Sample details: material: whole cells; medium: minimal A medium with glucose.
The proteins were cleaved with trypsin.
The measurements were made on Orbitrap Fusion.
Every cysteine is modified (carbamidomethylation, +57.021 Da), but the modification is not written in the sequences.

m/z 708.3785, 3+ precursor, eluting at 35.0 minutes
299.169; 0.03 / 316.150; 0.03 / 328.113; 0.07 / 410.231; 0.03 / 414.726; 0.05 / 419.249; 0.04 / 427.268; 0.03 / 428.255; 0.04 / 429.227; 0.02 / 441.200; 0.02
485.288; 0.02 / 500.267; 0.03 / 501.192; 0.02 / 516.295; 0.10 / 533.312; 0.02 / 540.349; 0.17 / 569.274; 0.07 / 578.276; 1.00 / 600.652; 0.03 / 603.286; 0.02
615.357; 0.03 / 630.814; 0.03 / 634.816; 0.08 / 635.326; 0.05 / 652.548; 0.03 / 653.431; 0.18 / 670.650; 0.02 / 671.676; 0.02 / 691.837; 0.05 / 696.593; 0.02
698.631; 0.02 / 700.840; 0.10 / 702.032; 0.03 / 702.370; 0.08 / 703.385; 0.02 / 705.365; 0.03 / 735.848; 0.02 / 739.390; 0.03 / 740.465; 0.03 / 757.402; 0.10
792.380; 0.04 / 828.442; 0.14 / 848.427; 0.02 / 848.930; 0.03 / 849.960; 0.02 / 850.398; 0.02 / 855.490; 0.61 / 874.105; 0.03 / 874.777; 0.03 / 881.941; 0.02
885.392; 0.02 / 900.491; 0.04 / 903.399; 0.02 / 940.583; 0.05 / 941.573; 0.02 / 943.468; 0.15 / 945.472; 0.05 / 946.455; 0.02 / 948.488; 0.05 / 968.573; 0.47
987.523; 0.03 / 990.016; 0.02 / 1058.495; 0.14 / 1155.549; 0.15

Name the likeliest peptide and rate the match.
KINAILSDLPDDADPPSLTK - 99%

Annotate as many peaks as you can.
  299.169 int(INA)
  316.150 int(LSD)
  328.113 int(PDD)
  414.726 y8++
  419.249 b8-H2O++
  427.268 b4
  533.312 b10++
  540.349 b5
  569.274 y11-H2O++
  578.276 y11++
  634.816 y12++
  653.431 b6
  702.370 precursor-H2O+++
  735.848 y14++
  739.390 y7-H2O
  740.465 b7
  757.402 y7
  792.380 y15++
  828.442 y8
  848.930 y16++
  855.490 b8
  881.941 b17++
  940.583 a9
  943.468 y9
  968.573 b9
  1058.495 y10
  1155.549 y11

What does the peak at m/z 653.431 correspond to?
The annotation at m/z 653.431 is b6, which stands for the first 6 residues (KINAIL), charge 1+.

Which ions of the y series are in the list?
y7, y8, y9, y10, y11, y12, y14, y15 and y16.

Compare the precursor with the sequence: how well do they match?
The m/z should be 708.3792 in theory, so the error is -1.0 ppm.

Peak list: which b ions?
b4, b5, b6, b7, b8, b9, b10 and b17.